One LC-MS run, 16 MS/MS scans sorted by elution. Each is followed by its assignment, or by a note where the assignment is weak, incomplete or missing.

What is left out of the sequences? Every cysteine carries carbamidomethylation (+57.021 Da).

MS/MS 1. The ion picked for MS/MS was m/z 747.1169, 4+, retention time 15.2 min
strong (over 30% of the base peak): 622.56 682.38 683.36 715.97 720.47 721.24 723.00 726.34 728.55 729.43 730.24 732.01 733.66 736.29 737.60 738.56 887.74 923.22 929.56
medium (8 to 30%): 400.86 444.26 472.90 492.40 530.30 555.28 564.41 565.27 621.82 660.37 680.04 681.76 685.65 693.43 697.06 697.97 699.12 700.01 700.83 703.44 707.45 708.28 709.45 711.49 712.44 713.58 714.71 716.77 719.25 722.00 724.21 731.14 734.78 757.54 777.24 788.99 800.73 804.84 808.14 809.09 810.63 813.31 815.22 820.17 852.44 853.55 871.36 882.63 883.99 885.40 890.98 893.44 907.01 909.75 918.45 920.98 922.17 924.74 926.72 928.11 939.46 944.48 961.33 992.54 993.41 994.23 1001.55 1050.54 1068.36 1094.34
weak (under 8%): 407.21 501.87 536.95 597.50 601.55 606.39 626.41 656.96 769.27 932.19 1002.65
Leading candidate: unassigned

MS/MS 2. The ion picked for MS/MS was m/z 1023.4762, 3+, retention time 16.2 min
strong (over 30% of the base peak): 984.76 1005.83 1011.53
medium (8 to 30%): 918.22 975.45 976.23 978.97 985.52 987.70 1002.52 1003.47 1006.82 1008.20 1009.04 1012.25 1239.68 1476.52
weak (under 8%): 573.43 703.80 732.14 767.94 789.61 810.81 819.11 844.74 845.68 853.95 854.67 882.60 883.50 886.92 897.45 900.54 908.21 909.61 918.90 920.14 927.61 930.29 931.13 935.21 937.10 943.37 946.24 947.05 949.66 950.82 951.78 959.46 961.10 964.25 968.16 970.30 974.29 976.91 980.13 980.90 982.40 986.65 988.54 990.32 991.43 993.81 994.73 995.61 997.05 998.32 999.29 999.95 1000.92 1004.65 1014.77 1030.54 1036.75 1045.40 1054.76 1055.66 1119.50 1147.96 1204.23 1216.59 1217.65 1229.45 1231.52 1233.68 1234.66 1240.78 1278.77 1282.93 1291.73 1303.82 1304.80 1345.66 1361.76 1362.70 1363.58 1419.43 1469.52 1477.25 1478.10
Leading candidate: LMEIAQQQHAQQQTAGADASANNAKDDDV
Match confidence: 90%
Mods: none; Precursor mass error: +5.4 ppm; Bonds covered: 5 of 28; Residues the ladder does not order: L1-Q11, Q12-A17, A19-A24, K25-D28
What each peak is: 918.22 b17(2+), 975.45 b18(2+), 984.76 b28(3+), 1119.50 y11, 1239.68 b24(2+), 1278.77 b11, 1476.52 b28(2+)

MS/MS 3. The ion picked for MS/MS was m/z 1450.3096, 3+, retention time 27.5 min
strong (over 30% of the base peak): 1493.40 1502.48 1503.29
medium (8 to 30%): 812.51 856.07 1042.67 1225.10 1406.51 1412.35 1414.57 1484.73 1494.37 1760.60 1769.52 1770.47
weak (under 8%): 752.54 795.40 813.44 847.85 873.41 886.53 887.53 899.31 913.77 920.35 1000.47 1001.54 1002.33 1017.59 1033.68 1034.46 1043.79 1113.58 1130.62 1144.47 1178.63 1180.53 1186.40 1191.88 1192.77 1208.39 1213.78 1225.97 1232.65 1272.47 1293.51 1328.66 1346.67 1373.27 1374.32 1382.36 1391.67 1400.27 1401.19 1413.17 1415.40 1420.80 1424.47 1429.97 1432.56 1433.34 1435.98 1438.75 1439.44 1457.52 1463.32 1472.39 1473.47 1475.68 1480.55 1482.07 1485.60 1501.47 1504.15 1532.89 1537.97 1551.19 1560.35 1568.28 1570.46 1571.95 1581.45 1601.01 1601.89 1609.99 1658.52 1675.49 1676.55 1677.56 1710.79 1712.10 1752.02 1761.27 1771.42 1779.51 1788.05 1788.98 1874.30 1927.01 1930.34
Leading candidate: DNLLFGDEIITN(deam)GFHSCESDEEDRASHASSSDWTPRPR
Match confidence: 85%
Mods: deamidation on N12; Precursor mass error: +1.6 ppm; Bonds covered: 8 of 37; Residues the ladder does not order: N2-I9, T11-N12, G13-F14, H15-D20, E21-D23, R24-D32, W33-R38
What each peak is: 812.51 y6, 813.44 y6+i, 856.07 y15(2+), 1017.59 b9, 1042.67 y18(2+), 1130.62 b10, 1346.67 b12, 1400.27 y24(2+), 1412.35 y37(3+), 1493.40 y26-H2O(2+), 1502.48 y26(2+), 1710.79 y15, 1760.60 b32-H2O(2+), 1769.52 b32(2+)

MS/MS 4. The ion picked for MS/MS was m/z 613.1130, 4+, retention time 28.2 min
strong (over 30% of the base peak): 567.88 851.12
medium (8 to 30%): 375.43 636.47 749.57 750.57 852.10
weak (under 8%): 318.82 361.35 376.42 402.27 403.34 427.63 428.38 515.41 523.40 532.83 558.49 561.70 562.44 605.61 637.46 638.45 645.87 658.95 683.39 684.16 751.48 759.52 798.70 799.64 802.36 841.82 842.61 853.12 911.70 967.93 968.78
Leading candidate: VRPVALIPSSIPHEVPQ(deam)ILINR
Match confidence: 80%
Could also be: VRPVALIPSSIPHEVPQILIN(deam)R 5%
What each peak is (first sequence): 318.82 b6(2+), 375.43 b7(2+), 402.27 y3, 605.61 y16(3+), 636.47 b6, 637.46 b6+i, 658.95 y11(2+), 749.57 b7, 750.57 b7+i, 798.70 b15(2+), 851.12 y15(2+), 911.70 b17(2+)

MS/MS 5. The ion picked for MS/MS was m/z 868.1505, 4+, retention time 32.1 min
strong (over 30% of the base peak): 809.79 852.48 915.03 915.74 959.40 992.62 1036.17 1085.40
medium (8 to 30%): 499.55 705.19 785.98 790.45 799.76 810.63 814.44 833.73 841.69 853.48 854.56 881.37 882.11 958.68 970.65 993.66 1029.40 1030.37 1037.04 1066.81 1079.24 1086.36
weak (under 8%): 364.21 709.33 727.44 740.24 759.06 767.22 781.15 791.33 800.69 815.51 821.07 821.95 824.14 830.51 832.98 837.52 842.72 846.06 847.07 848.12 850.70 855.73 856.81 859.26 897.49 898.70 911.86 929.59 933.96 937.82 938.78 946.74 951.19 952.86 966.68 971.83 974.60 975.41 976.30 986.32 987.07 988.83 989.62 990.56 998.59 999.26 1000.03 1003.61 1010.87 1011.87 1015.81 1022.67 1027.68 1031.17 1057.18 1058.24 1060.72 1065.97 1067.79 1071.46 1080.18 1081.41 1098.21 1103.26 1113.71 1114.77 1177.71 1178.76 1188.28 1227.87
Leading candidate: SEFMTMTSGTGLLYSTFSHYDDVRPGEVGQR via the M+1 peak
Match confidence: 90%
Mods: none; Bonds covered: 8 of 30; Residues the ladder does not order: S1-F3, T7-S8, G9-T10, G11-L13, Y14-D22, V23-R31
What each peak is: 364.21 b3, 499.55 y9(2+), 705.19 y18(3+), 799.76 y21(3+), 852.48 y23(3+), 915.03 y25(3+), 958.68 y26(3+), 992.62 y27(3+), 1036.17 y28(3+)

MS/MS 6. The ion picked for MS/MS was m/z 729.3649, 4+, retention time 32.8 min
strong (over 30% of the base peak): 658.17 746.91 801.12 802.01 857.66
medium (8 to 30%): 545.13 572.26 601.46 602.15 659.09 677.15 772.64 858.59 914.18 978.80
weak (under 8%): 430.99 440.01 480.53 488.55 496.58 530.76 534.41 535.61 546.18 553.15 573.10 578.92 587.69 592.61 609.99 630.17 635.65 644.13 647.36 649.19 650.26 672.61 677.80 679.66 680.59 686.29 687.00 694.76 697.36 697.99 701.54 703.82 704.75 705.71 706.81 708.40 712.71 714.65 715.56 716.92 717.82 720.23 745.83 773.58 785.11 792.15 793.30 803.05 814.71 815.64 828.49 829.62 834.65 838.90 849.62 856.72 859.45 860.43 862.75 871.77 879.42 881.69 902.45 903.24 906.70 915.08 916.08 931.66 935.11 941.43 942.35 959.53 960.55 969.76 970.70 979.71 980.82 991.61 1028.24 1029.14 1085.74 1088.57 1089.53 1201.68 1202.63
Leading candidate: LPHLHFDVELLGDCDVIINELCHR
Match confidence: 99%
Mods: only the fixed ones; Precursor mass error: +1.3 ppm; Bonds covered: 5 of 23; Residues the ladder does not order: L1-D7, V8-E9, D13-R24
What each peak is: 545.13 b9(2+), 572.26 y14(3+), 601.46 b10(2+), 658.17 b11(2+), 772.64 y12(2+), 801.12 y13(2+), 857.66 y14(2+), 914.18 y15(2+), 978.80 y16(2+) or b17-H2O(2+), 1028.24 y17(2+), 1088.57 b9, 1089.53 b9+i, 1201.68 b10, 1202.63 b10+i

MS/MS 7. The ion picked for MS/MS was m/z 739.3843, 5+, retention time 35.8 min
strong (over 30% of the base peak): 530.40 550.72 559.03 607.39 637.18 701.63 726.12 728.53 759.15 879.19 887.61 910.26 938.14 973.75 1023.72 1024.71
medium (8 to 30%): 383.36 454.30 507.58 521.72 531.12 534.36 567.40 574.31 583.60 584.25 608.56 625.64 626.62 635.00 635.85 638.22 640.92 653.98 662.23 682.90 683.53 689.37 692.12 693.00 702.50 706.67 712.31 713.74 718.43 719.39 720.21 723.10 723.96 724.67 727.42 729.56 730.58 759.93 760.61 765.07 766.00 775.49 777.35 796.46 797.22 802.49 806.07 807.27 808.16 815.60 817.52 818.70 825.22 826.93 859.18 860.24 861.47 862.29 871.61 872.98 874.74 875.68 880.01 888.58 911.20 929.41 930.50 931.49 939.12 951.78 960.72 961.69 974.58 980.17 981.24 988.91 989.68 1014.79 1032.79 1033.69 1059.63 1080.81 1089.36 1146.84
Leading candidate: RNHSHLWKPLLHEVATGSLDEGVDALSYLAHAR
Match confidence: 99%
Mods: none; Precursor mass error: -3.3 ppm; Bonds covered: 15 of 32; Residues the ladder does not order: R1-K8, P9-H12, E13-V14, G22-V23, D24-L26, S27-Y28, H31-R33
What each peak is: 383.36 y3, 454.30 y4, 530.40 b8(2+), 559.03 y10(2+), 567.40 y5, 637.18 y12(2+), 701.63 y13(2+), 727.42 b6-H2O, 760.61 b12(2+), 817.52 y7, 859.18 y16(2+), 887.61 y17(2+), 910.26 b15(2+), 938.14 y18(2+), 960.72 b16(2+), 973.75 y19(2+), 1032.79 b18(2+), 1059.63 b8, 1089.36 b19(2+), 1146.84 b20(2+)

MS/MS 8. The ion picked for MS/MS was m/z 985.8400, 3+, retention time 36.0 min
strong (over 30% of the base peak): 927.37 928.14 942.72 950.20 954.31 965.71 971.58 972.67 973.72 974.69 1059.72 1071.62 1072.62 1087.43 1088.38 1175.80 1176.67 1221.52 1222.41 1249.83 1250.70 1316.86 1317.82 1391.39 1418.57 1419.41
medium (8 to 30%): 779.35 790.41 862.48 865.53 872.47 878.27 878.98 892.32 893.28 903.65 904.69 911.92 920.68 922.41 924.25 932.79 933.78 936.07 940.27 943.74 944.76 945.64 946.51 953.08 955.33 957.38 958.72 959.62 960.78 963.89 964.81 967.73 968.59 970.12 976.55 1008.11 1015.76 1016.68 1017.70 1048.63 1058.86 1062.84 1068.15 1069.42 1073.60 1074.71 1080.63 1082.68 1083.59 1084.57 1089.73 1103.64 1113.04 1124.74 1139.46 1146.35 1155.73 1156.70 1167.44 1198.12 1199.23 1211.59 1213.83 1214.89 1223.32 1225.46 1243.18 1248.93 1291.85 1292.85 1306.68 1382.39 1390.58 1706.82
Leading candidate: LREELVMNLIQAEENTPALTEWAQR via the M+1 peak
Match confidence: 70%
What each peak is: 790.41 y6, 872.47 y15(2+), 903.65 y7, 942.72 b16(2+), 1071.62 y9, 1072.62 y9+i, 1080.63 b9-H2O, 1198.12 b21(2+), 1211.59 b10

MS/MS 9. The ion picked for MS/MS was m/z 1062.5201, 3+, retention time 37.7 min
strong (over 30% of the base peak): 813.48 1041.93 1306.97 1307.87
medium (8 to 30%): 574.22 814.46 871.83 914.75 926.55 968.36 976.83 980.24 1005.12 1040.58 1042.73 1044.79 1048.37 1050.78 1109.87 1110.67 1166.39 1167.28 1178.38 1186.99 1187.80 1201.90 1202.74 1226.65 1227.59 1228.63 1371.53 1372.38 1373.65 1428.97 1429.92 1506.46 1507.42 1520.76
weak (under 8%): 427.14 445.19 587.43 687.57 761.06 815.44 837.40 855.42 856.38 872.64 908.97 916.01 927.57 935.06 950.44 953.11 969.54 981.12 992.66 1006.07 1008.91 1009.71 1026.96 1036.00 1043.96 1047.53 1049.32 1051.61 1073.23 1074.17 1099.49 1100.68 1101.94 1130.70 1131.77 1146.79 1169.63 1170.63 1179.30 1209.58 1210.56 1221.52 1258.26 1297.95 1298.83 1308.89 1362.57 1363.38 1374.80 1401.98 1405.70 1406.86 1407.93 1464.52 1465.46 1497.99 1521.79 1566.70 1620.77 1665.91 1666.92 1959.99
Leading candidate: unknown

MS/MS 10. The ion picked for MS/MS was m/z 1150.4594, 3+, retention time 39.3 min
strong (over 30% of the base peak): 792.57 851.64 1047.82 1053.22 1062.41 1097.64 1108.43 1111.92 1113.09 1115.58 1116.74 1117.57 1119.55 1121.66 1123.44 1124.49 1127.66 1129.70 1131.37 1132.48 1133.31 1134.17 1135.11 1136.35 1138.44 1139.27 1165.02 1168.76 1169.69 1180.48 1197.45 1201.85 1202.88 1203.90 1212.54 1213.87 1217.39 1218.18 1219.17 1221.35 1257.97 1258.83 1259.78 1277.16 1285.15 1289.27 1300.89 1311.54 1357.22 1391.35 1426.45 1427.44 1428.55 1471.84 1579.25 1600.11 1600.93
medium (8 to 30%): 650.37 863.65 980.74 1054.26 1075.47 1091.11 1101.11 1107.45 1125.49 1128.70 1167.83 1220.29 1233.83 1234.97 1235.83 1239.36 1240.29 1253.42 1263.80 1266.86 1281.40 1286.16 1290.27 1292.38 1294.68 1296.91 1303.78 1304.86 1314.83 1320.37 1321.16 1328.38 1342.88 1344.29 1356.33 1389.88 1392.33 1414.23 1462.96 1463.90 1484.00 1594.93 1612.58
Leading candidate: unknown

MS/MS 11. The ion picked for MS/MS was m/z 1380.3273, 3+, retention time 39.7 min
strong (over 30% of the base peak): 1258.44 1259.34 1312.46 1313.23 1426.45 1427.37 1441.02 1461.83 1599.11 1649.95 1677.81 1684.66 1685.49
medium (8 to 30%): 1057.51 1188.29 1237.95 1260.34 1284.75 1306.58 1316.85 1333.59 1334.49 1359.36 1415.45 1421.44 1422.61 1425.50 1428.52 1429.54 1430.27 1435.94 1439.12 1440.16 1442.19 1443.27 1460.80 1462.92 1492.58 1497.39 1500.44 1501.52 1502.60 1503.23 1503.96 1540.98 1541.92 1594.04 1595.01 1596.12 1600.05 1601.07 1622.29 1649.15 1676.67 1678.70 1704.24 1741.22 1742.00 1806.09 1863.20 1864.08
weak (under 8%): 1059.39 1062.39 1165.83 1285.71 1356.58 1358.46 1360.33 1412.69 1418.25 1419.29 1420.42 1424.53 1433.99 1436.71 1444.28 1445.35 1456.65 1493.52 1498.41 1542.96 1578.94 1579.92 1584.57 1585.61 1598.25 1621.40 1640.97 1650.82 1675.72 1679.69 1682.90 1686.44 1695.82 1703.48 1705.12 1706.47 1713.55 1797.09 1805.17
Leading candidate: GFPIDQLATDSNYLEVCYILLNGEKPTQEQYDEFK via the M+1 peak
Match confidence: 50%
Could also be: GFPIDQLATDSNYLEVCYILLN(deam)GEKPTQEQYDEFK 20%
What each peak is (first sequence): 1188.29 y19(2+), 1237.95 y20(2+), 1284.75 y10, 1285.71 y10+i, 1412.69 y11, 1422.61 b13, 1497.39 y24(2+), 1540.98 y25(2+), 1541.92 y12, 1542.96 y12+i, 1649.15 y27(2+), 1684.66 y28(2+), 1741.22 y29(2+), 1805.17 y30(2+)

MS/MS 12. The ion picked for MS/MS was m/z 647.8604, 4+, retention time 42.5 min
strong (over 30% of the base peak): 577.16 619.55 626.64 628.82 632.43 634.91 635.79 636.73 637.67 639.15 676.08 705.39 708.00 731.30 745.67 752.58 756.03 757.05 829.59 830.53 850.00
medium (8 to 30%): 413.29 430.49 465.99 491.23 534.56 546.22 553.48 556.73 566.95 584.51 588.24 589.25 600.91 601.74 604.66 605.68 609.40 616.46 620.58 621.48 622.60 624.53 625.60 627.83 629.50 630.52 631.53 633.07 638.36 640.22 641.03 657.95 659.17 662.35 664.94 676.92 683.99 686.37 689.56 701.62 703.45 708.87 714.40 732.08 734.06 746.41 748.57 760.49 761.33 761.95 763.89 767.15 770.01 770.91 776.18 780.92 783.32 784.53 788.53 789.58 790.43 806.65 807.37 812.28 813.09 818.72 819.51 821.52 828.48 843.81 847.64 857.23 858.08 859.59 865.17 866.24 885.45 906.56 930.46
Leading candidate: VALIPFFAAFCLPVFAHPETLVK via the M+1 peak
Match confidence: 99%
Mods: only the fixed ones; Bonds covered: 8 of 22; Residues the ladder does not order: V1-I4, P5-F7, C11-F15, A16-H17, E19-K23
What each peak is: 577.16 y15(3+), 589.25 y5, 619.55 y11(2+) or b11(2+), 676.08 y12(2+) or b12(2+), 686.37 y6, 731.30 y19(3+), 756.03 y13(2+), 788.53 b7, 829.59 y14(2+), 847.64 b15(2+), 859.59 b8, 865.17 y15(2+), 930.46 b9

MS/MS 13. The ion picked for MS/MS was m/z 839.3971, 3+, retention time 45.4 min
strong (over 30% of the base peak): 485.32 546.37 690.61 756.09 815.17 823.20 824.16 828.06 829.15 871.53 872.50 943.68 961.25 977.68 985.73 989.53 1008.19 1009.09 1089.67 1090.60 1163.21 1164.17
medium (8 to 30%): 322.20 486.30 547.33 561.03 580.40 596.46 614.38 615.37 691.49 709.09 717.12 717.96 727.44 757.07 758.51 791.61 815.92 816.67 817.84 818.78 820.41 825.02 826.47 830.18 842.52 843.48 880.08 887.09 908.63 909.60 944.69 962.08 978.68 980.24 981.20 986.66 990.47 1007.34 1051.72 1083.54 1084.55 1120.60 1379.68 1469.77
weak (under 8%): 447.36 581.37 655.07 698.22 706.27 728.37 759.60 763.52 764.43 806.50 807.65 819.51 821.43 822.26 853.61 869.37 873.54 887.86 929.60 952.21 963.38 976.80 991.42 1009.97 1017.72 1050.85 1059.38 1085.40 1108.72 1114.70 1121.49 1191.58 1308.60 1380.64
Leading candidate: LAVDFPDLPDPQ(deam)AM(ox)FDIEYFR
Match confidence: 80%
Could also be: LAVDFPDLPDPQAM(ox)FDIEYFR via the M+1 peak 10%
What each peak is (first sequence): 322.20 y2, 485.32 y3, 486.30 y3+i, 546.37 b5, 547.33 b5+i, 614.38 y4, 615.37 y4+i, 727.44 y5, 728.37 y5+i, 758.51 b7, 823.20 y13(2+), 842.52 y6, 843.48 y6+i, 871.53 b8, 872.50 b8+i, 880.08 y14(2+), 952.21 b17(2+), 985.73 y16(2+), 989.53 y7, 990.47 y7+i, 1083.54 b10, 1084.55 b10+i

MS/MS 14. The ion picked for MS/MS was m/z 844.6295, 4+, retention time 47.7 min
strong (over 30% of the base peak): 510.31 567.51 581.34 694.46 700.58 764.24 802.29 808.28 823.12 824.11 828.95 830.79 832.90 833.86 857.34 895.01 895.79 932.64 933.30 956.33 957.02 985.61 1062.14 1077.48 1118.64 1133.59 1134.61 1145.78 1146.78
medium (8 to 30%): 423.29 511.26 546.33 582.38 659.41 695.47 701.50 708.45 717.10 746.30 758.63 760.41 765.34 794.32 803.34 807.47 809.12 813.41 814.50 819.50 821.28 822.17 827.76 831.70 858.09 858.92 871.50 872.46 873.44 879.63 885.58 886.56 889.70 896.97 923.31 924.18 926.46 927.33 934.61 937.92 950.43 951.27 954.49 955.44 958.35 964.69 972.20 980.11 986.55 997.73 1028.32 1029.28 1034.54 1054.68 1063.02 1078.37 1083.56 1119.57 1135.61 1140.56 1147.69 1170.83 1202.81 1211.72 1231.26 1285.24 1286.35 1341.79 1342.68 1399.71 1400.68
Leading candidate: CDGEIINIGNPENEASIEELGEM(ox)LLASFEK and a calcium ion in place of two protons (+37.947 Da), position not fixed by the fragments
Match confidence: 40%
What each peak is: 423.29 y3, 510.31 y4, 511.26 y4+i, 581.34 y5, 582.38 y5+i, 694.46 y6, 695.47 y6+i, 802.29 b7, 803.34 b7+i, 807.47 y7, 832.90 b15(2+), 933.30 b17(2+), 954.49 y8 or b9-H2O, 956.33 y17(2+), 997.73 b18(2+), 1062.14 b19(2+), 1083.56 y9, 1118.64 b20(2+), 1140.56 y10, 1145.78 y20(2+), 1202.81 y21(2+) or b22-H2O(2+), 1211.72 b22(2+), 1231.26 y22(2+), 1285.24 b23(2+), 1341.79 b24(2+)

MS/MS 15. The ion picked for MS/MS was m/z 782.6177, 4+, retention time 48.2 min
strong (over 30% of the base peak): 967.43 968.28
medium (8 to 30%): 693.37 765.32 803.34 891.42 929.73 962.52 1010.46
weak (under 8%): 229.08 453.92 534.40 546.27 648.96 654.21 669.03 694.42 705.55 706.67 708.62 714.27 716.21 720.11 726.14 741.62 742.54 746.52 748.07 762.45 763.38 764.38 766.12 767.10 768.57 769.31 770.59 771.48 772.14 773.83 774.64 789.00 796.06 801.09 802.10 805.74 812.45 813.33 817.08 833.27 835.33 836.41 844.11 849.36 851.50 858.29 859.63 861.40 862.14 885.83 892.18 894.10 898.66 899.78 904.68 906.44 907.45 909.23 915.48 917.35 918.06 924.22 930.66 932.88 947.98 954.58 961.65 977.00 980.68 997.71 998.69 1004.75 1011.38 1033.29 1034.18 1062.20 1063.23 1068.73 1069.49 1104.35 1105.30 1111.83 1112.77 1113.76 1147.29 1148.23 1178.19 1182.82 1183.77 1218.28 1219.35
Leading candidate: no peptide assigned

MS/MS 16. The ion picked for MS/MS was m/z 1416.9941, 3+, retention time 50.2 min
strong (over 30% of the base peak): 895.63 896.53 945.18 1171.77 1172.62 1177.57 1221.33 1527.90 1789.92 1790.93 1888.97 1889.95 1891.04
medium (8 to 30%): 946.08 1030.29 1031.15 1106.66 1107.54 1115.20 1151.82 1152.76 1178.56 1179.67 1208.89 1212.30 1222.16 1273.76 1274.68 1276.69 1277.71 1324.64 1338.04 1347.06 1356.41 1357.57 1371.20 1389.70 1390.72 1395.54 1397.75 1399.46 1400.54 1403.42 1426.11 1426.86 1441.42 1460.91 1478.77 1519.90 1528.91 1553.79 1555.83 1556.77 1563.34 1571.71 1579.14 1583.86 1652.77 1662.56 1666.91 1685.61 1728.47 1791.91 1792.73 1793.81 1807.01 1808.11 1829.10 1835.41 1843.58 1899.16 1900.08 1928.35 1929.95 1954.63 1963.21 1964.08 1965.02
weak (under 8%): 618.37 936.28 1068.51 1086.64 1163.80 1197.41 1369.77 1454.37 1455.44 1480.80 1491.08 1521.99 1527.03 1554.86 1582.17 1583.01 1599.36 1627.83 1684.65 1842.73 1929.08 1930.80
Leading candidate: EGDWSAM(ox)SGFQQTMQMLNEGIVPTAMLVAN(deam)DQMALGAMR via the M+2 peak
Match confidence: 25%
Could also be: EGDWSAM(ox)SGFQQTMQMLNEGIVPTAMLVANDQMALGAMR via the M+3 peak 15%; EGDWSAMSGFQQTM(ox)QMLNEGIVPTAMLVANDQMALGAMR via the M+3 peak 15%; EGDWSAMSGFQQTMQM(ox)LNEGIVPTAMLVANDQMALGAMR via the M+3 peak 15%
What each peak is (first sequence): 618.37 y6, 1208.89 y23(2+), 1212.30 b11, 1338.04 y25(2+), 1390.72 y13, 1441.42 b13, 1454.37 y27(2+), 1521.99 y14, 1582.17 y29(2+), 1684.65 y31(2+), 1790.93 y17, 1791.91 y17+i

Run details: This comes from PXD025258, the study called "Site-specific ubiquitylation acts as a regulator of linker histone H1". Sample conditions: method: intact protein mass, micrOTOF II ESI-TOF. enzyme=trypsin. Fragmentation by CID. Low-resolution MS/MS; allow 0.5 m/z on fragment masses.